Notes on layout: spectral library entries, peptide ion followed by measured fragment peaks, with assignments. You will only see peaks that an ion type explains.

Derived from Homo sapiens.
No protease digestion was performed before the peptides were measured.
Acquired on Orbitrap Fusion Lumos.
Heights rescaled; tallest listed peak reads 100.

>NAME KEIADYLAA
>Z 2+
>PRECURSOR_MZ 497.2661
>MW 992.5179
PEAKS
136.076 21 imm(Y), 161.093 23 y2+, 240.135 5 b2-H2O+, 557.295 15 b5+, 720.359 100 b6+,
805.451 5 a7+, 833.444 70 b7+, 904.481 8 b8+
Probability correct: 0.99

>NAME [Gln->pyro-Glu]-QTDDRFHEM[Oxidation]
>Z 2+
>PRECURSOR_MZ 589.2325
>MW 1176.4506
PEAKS
110.072 2 imm(H), 166.054 1 y1+, 213.087 2 b2+, 277.086 4 y2-H2O+, 295.096 3 y2+,
599.242 2 b5+, 718.318 1 a6+, 735.326 2 y5+, 746.313 4 b6+, 850.353 6 y6+,
855.377 16 a7+, 883.372 27 b7+, 984.421 6 a8+, 1012.414 22 b8+, 1177.461 100 prec+
Probability correct: 0.99

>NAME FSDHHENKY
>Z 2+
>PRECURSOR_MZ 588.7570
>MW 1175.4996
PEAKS
120.081 9 imm(F), 310.177 4 y2+, 489.217 5 b8-H2O++, 624.255 6 b5+, 690.323 8 y5+,
753.298 9 b6+, 827.383 12 y6+, 867.341 15 b7+, 942.409 10 y7+, 978.412 17 b8-NH3+,
995.436 31 b8+, 1029.441 15 y8+, 1176.511 100 prec+
Probability correct: 0.99

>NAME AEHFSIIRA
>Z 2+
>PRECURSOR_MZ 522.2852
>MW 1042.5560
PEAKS
110.072 9 imm(H), 120.081 4 imm(F), 173.093 3 a2+, 201.088 6 b2+, 257.140 2 HF-CO internal,
267.110 2 EH internal, 285.135 4 HF internal, 320.136 4 b3-H2O+, 338.147 18 b3+, 359.241 1 y3+,
457.221 2 a4+, 472.326 4 y4+, 485.215 4 b4+, 559.358 32 y5+, 572.248 2 b5+,
706.427 54 y6+, 825.475 3 y7-H2O+, 843.486 99 y7+, 954.518 10 b8+, 972.529 16 y8+,
1043.566 100 prec+
Probability correct: 0.99

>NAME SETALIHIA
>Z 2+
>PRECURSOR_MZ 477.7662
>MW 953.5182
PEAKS
110.072 19 imm(H), 145.098 10 TA-CO internal, 173.093 9 TA internal, 189.088 100 a2+, 203.140 7 y2+,
217.083 79 b2+, 223.156 8 IH-CO internal, 251.151 34 IH internal, 286.177 9 TAL internal, 300.120 14 b3-H2O+,
318.131 13 b3+, 340.199 63 y3+, 364.236 26 LIH internal, 371.158 11 b4-H2O+, 389.168 5 b4+,
399.262 7 TALI internal, 435.273 18 y4-H2O+, 453.284 30 y4+, 484.242 6 b5-H2O+, 566.368 40 y5+,
597.326 8 b6-H2O+, 637.406 43 y6+, 720.444 11 y7-H2O+, 734.386 32 b7-H2O+, 738.454 87 y7+,
849.486 8 y8-H2O+
Probability correct: 0.99

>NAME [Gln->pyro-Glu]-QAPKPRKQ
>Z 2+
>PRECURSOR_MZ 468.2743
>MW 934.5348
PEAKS
147.077 1 y1+, 382.257 1 KPR internal, 528.327 21 y4+, 656.423 2 y5+, 736.448 2 y6-NH3+,
753.476 11 y6+, 789.476 8 b7+, 807.486 3 y7-NH3+, 935.544 100 prec+
Probability correct: 0.99